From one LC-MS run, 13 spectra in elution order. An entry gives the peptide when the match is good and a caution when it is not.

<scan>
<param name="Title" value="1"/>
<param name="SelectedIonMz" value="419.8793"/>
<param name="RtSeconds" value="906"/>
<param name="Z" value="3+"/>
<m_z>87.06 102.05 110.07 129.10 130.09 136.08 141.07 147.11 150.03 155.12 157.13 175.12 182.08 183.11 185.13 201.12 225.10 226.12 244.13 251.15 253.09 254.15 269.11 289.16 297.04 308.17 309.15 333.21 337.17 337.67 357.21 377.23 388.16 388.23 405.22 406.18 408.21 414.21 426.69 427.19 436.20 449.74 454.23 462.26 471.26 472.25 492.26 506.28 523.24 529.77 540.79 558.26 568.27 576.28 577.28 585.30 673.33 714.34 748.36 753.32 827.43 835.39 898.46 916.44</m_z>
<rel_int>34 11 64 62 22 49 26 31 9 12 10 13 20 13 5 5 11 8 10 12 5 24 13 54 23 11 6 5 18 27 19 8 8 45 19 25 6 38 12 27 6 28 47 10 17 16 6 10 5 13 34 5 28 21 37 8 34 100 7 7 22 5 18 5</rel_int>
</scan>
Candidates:
* KDLNNPGIHSY (confidence 99%)
Explained peaks: 182.08: y1+; 269.11: y2+; 406.18: y3+; 576.28: y5+; 673.33: y6+; 337.17: y6++; 244.13: b2+; 357.21: b3+; 471.26: b4+; 585.30: b5+; 388.16: y3-H2O+; 558.26: y5-H2O+; 226.12: b2-H2O+; 454.23: b4-NH3+; 568.27: b5-NH3+; 529.77: b10-H2O++; 308.17: int GIH; 405.22: int PGIH; 492.26: int PGIHS; 87.06: immonium N; 110.07: immonium H; 136.08: immonium Y

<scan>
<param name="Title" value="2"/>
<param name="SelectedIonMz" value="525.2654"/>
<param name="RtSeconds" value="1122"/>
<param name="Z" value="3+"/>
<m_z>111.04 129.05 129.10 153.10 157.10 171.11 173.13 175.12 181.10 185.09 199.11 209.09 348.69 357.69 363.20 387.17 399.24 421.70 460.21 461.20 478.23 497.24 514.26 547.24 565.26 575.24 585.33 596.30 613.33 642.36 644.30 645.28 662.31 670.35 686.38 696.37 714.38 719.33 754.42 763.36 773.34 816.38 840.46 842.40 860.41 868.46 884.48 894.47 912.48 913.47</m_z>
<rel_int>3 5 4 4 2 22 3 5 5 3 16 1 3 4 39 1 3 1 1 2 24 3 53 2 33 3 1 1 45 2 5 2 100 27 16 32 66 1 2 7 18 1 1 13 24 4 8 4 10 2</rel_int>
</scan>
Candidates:
* RIEDVTPTPSDSTR (confidence 99%)
Explained peaks: 175.12: y1+; 363.20: y3+; 478.23: y4+; 565.26: y5+; 662.31: y6+; 763.36: y7+; 860.41: y8+; 399.24: b3+; 514.26: b4+; 613.33: b5+; 714.38: b6+; 357.69: b6++; 912.48: b8+; 460.21: y4-H2O+; 461.20: y4-NH3+; 547.24: y5-H2O+; 644.30: y6-H2O+; 645.28: y6-NH3+; 842.40: y8-H2O+; 421.70: y8-H2O++; 497.24: b4-NH3+; 596.30: b5-NH3+; 696.37: b6-H2O+; 348.69: b6-H2O++; 894.47: b8-H2O+; 686.38: a6+; 884.48: a8+; 157.10: int PS-CO; 171.11: int TP-CO; 181.10: int TP-H2O; 185.09: int PS; 199.11: int TP

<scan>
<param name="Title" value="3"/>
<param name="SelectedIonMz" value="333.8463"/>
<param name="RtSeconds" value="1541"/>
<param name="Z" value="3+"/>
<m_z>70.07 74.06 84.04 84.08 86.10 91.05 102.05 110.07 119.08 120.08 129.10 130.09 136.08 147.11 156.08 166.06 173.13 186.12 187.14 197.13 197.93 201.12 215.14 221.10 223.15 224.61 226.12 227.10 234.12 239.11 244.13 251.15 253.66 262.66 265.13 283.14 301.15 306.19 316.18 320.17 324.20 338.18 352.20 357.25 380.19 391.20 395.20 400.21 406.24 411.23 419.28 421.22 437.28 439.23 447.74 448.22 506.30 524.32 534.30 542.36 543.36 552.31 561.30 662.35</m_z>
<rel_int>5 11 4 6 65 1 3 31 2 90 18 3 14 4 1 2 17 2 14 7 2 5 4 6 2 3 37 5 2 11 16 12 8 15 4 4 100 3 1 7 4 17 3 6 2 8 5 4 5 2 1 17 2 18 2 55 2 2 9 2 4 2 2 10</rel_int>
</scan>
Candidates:
* SLHTLFGD(-h2o)K (confidence 90%)
Explained peaks: 147.11: y1+; 74.06: y1++; 244.13: y2+; 301.15: y3+; 448.22: y4+; 224.61: y4++; 561.30: y5+; 662.35: y6+; 400.21: y7++; 201.12: b2+; 338.18: b3+; 439.23: b4+; 552.31: b5+; 129.10: y1-H2O+; 130.09: y1-NH3+; 226.12: y2-H2O+; 227.10: y2-NH3+; 283.14: y3-H2O+; 391.20: y7-H2O++; 320.17: b3-H2O+; 421.22: b4-H2O+; 534.30: b5-H2O+; 173.13: a2+; 411.23: a4+; 524.32: a5+; 187.14: int TL-CO; 197.13: int TL-H2O; 215.14: int TL; 221.10: int HT-H2O; 223.15: int LH-CO; 239.11: int HT; 251.15: int LH; 352.20: int LHT; 84.08: immonium K-NH3; 86.10: immonium L/I; 110.07: immonium H; 120.08: immonium F

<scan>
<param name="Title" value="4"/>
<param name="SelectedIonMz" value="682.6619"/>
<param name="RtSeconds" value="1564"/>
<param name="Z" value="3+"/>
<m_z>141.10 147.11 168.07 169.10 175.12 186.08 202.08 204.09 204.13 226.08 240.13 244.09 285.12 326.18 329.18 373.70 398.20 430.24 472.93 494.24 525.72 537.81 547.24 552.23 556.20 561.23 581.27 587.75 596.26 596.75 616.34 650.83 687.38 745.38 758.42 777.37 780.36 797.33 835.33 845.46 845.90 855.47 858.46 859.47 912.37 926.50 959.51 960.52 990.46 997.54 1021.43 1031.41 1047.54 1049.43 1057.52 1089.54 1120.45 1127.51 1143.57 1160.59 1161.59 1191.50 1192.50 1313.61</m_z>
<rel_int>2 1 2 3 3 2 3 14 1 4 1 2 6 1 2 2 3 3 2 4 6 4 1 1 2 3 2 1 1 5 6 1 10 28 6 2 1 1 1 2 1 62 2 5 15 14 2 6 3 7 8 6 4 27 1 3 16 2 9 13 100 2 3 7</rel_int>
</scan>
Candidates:
* (carb)-SNLHSTNDHAAPAASVSPAR (confidence 30%)
Explained peaks: 175.12: y1+; 430.24: y4+; 616.34: y6+; 687.38: y7+; 758.42: y8+; 855.47: y9+; 926.50: y10+; 997.54: y11+; 912.37: b8+; 1049.43: b9+; 1191.50: b11+; 596.26: b11++; 326.18: y3-NH3+; 552.23: b10-NH3++; 587.75: b11-NH3++; 240.13: int AAP; 329.18: int AASV; 1192.50: b11+ isotope

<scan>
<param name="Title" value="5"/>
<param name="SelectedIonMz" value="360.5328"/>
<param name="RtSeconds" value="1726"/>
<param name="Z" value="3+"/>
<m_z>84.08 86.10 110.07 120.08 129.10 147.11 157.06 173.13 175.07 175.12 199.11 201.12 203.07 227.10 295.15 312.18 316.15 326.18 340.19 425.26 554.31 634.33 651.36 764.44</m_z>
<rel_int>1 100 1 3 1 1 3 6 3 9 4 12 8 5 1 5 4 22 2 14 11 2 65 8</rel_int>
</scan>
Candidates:
* ISDLPQ(deam)LHR (confidence 99%)
Explained peaks: 175.12: y1+; 312.18: y2+; 425.26: y3+; 554.31: y4+; 651.36: y5+; 326.18: y5++; 764.44: y6+; 201.12: b2+; 316.15: b3+; 295.15: y2-NH3+; 634.33: y5-NH3+; 173.13: a2+; 175.07: int SD-CO; 199.11: int PQ(deam)-CO; 203.07: int SD; 227.10: int PQ(deam); 340.19: int LPQ(deam); 86.10: immonium L/I; 110.07: immonium H

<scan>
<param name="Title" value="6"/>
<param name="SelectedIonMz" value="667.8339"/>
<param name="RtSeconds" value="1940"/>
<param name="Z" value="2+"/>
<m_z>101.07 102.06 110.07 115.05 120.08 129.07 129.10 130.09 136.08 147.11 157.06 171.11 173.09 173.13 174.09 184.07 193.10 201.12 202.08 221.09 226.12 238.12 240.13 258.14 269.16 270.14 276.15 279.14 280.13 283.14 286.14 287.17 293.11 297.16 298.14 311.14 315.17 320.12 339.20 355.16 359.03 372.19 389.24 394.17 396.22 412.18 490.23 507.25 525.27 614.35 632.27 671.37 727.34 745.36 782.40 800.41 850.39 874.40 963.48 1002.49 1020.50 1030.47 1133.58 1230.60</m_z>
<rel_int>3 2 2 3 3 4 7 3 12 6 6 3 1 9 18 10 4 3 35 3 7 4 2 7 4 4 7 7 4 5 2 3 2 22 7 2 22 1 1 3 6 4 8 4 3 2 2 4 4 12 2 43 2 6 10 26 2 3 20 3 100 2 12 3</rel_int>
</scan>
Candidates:
* NSIGYEGPQIEK (confidence 99%)
Explained peaks: 147.11: y1+; 276.15: y2+; 389.24: y3+; 614.35: y5+; 671.37: y6+; 800.41: y7+; 963.48: y8+; 1020.50: y9+; 1133.58: y10+; 202.08: b2+; 315.17: b3+; 372.19: b4+; 129.10: y1-H2O+; 130.09: y1-NH3+; 258.14: y2-H2O+; 782.40: y7-H2O+; 1002.49: y9-H2O+; 184.07: b2-H2O+; 297.16: b3-H2O+; 298.14: b3-NH3+; 355.16: b4-NH3+; 174.09: a2+; 287.17: a3+; 171.11: int IG; 173.13: int SI-CO; 193.10: int GY-CO; 201.12: int SI; 221.09: int GY; 226.12: int PQ; 283.14: int GPQ; 293.11: int YE; 339.20: int PQI; 396.22: int GPQI; 412.18: int EGPQ; 101.07: immonium Q; 102.06: immonium E; 136.08: immonium Y

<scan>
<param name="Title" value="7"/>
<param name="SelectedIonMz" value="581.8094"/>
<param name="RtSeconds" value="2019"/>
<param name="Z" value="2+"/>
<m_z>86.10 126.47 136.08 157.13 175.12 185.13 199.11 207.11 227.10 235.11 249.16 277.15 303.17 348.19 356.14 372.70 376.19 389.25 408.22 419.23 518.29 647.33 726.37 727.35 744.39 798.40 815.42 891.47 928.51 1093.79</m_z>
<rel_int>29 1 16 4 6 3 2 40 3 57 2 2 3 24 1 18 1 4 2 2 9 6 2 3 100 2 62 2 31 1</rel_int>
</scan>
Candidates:
* AYIAPEETIR (confidence 99%)
Explained peaks: 175.12: y1+; 389.25: y3+; 518.29: y4+; 647.33: y5+; 744.39: y6+; 372.70: y6++; 815.42: y7+; 408.22: y7++; 928.51: y8+; 235.11: b2+; 348.19: b3+; 419.23: b4+; 726.37: y6-H2O+; 727.35: y6-NH3+; 798.40: y7-NH3+; 207.11: a2+; 157.13: int IA-CO; 185.13: int IA; 199.11: int PE-CO; 227.10: int PE; 249.16: int YI-CO; 277.15: int YI; 356.14: int PEE; 86.10: immonium L/I; 136.08: immonium Y

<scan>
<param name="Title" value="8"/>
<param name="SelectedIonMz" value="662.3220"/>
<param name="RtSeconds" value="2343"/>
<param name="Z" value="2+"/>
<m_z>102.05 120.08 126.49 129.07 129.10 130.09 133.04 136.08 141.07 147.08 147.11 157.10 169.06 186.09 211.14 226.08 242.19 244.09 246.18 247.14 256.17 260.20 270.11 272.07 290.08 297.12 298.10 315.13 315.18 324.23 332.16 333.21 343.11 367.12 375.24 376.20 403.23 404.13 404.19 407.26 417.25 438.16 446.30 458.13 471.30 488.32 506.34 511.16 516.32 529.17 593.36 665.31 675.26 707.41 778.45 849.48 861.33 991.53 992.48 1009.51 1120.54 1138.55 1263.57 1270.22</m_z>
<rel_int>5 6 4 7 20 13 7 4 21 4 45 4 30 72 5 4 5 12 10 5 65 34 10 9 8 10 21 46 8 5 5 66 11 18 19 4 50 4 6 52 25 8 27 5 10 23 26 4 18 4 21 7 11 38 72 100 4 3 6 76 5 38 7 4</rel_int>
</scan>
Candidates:
* ANEC(cam)AANFISVK (confidence 99%)
Explained peaks: 147.11: y1+; 246.18: y2+; 333.21: y3+; 446.30: y4+; 593.36: y5+; 707.41: y6+; 778.45: y7+; 849.48: y8+; 1009.51: y9+; 1138.55: y10+; 186.09: b2+; 315.13: b3+; 129.10: y1-H2O+; 130.09: y1-NH3+; 992.48: y9-NH3+; 1120.54: y10-H2O+; 169.06: b2-NH3+; 297.12: b3-H2O+; 298.10: b3-NH3+; 458.13: b4-NH3+; 529.17: b5-NH3+; 226.08: int NE-H2O; 244.09: int NE; 272.07: int EC(cam)-H2O; 290.08: int EC(cam); 404.19: int AANF; 102.05: immonium E; 120.08: immonium F; 133.04: immonium C(cam)

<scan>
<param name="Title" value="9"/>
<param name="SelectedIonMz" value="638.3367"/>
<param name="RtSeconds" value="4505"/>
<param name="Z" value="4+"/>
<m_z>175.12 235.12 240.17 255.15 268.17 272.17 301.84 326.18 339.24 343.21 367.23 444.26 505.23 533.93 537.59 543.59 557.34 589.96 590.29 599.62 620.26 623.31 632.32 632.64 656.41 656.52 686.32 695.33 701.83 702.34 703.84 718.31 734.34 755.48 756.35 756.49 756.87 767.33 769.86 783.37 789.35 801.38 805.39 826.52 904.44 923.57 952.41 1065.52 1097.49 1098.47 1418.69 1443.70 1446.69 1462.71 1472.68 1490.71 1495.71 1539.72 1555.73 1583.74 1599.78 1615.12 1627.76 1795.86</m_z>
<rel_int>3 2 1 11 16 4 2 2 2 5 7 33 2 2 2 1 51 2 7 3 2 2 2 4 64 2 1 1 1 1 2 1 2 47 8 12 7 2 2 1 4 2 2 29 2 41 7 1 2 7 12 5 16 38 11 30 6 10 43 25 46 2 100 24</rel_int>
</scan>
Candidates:
* ATTTTT(ph)PLPAGIPSTHPAVVITAPR (confidence 40%)
* ATTTT(ph)TPLPAGIPSTHPAVVITAPR (confidence 10%)
* ATTT(ph)TTPLPAGIPSTHPAVVITAPR (confidence 10%)
* ATTTTTPLPAGIPS(ph)THPAVVITAPR (confidence 10%)
Same sequence; the site is what is uncertain.
Explained peaks, taking the likeliest candidate: 175.12: y1+; 272.17: y2+; 343.21: y3+; 444.26: y4+; 557.34: y5+; 656.41: y6+; 755.48: y7+; 826.52: y8+; 923.57: y9+; 1490.71: b15+; 1627.76: b16+; 1795.86: b18+; 255.15: y2-NH3+; 326.18: y3-NH3+; 805.39: b16-H2O++; 1599.78: a16+; 235.12: int HP; 268.17: int GIP; 367.23: int PAVV

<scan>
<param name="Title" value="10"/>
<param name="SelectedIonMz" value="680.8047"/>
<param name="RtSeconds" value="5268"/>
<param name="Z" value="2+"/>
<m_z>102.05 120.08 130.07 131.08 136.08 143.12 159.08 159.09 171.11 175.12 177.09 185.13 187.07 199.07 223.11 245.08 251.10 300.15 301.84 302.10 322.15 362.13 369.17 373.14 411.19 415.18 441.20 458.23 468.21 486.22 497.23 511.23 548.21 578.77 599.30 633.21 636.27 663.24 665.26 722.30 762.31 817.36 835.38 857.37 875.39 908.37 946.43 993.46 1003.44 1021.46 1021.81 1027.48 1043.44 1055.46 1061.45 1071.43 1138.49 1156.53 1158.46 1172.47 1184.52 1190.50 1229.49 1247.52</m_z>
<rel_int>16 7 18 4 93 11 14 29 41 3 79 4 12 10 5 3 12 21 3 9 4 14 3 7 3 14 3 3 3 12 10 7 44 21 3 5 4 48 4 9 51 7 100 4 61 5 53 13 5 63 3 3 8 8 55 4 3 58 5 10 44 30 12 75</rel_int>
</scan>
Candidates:
* LGEDALVDWYSA plus a sodium ion in place of a proton (+21.982 Da), site not determined (confidence 90%)
Explained peaks: 177.09: y2+; 663.24: y5+; 762.31: y6+; 875.39: y7+; 946.43: y8+; 1061.45: y9+; 1190.50: y10+; 1247.52: y11+; 171.11: b2+; 300.15: b3+; 415.18: b4+; 486.22: b5+; 599.30: b6+; 835.38: b8+; 1021.46: b9+; 1184.52: b10+; 159.08: y2-H2O+; 857.37: y7-H2O+; 1043.44: y9-H2O+; 1172.47: y10-H2O+; 468.21: b5-H2O+; 817.36: b8-H2O+; 1003.44: b9-H2O+; 143.12: a2+; 458.23: a5+; 993.46: a9+; 1156.53: a10+; 185.13: int AL; 187.07: int GE; 223.11: int YS-CO; 245.08: int ED; 251.10: int YS; 302.10: int GED; 373.14: int GEDA; 102.05: immonium E; 136.08: immonium Y; 159.09: immonium W

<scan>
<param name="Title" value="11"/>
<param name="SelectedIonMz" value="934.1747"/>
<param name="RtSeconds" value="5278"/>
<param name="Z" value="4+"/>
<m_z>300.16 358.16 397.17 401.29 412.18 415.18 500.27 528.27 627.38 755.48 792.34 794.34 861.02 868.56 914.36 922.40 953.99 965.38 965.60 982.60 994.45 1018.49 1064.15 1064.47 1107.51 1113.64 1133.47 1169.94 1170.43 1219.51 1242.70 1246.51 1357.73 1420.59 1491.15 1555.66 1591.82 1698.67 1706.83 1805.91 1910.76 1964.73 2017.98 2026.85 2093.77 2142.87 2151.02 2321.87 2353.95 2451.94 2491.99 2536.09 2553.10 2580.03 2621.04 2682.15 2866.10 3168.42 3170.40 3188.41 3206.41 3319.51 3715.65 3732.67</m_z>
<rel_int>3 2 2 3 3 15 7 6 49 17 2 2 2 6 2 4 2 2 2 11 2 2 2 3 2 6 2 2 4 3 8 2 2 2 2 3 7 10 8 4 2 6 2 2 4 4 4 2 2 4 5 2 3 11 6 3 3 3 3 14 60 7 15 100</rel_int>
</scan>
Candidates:
* GLEDIPEGQIESNYDETVDSFDEMNLKPELLR + a calcium ion in place of two protons (+37.947 Da) (site open) (confidence 90%)
Explained peaks: 401.29: y3+; 627.38: y5+; 755.48: y6+; 868.56: y7+; 982.60: y8+; 1113.64: y9+; 1242.70: y10+; 1591.82: y13+; 1706.83: y14+; 1805.91: y15+; 953.99: y16++; 1018.49: y17++; 2151.02: y18+; 2682.15: y22+; 3206.41: y27+; 3319.51: y28+; 300.16: b3+; 415.18: b4+; 528.27: b5+; 1219.51: b11+; 1420.59: b13+; 1698.67: b15+; 2142.87: b19+; 2491.99: b22+; 2621.04: b23+; 2866.10: b25+; 2017.98: y17-H2O+; 3188.41: y27-H2O+; 397.17: b4-H2O+; 922.40: b9-NH3+; 1910.76: b17-H2O+; 500.27: a5+; 358.16: int LED; 412.18: int PEGQ

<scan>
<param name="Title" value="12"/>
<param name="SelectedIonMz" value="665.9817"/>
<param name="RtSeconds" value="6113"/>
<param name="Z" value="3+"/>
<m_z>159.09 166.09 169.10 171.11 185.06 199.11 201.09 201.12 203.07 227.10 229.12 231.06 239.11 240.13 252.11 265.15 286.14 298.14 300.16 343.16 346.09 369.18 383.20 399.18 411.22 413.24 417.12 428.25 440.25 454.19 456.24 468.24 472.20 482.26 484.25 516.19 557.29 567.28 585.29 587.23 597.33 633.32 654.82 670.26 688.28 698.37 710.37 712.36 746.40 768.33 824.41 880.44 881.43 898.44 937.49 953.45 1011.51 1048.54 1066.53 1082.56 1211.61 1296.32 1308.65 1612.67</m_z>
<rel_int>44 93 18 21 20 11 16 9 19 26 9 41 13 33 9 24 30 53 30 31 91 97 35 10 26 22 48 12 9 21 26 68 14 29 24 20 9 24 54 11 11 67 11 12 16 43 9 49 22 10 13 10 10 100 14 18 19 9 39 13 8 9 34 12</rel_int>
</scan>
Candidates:
* DDDAVATPEAIWDLTHNI (confidence 99%)
Explained peaks: 383.20: y3+; 484.25: y4+; 597.33: y5+; 712.36: y6+; 898.44: y7+; 1011.51: y8+; 1082.56: y9+; 1211.61: y10+; 1308.65: y11+; 654.82: y11++; 231.06: b2+; 346.09: b3+; 417.12: b4+; 516.19: b5+; 587.23: b6+; 688.28: b7+; 229.12: y2-NH3+; 880.44: y7-H2O+; 881.43: y7-NH3+; 670.26: b7-H2O+; 203.07: a2+; 286.14: int DAV; 298.14: int PEA; 399.18: int ATPE; 411.22: int PEAI; 159.09: immonium W

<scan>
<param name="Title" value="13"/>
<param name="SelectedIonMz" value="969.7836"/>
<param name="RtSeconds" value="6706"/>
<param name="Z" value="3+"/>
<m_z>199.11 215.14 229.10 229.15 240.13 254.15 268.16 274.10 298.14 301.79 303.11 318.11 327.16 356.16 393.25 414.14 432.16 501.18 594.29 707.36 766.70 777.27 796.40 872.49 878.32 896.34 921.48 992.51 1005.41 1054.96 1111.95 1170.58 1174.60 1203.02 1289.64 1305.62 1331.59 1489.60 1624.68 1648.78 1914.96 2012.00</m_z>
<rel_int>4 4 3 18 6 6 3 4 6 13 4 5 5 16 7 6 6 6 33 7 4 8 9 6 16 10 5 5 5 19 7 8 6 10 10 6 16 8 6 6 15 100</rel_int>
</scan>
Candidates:
* GGMGESFETPPGIGGDLPEAAVGGLSVGTLP plus a calcium ion in place of two protons (+37.947 Da), site not determined (confidence 40%)
Explained peaks: 229.15: y2+; 1305.62: y14+; 1914.96: y21+; 2012.00: y22+; 303.11: b4+; 432.16: b5+; 896.34: b9+; 414.14: b5-H2O+; 501.18: b6-H2O+; 878.32: b9-H2O+; 199.11: int TP; 215.14: int TL; 268.16: int PGI; 274.10: int GES; 318.11: int MGE

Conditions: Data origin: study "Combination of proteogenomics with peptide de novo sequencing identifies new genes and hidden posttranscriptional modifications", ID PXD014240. Source organism: Sordaria macrospora. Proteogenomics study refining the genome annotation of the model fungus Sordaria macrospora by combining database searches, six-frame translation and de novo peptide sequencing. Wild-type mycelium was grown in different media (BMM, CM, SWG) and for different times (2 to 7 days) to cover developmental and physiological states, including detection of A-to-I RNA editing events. Sample details: strain: R19027 (wild type); genotype: wild type; genome: PRJNA391581; material: mycelium; time: 7 days; medium: BMM liquid medium; method: trypsin digestion, pH 8. Proteins were digested with trypsin.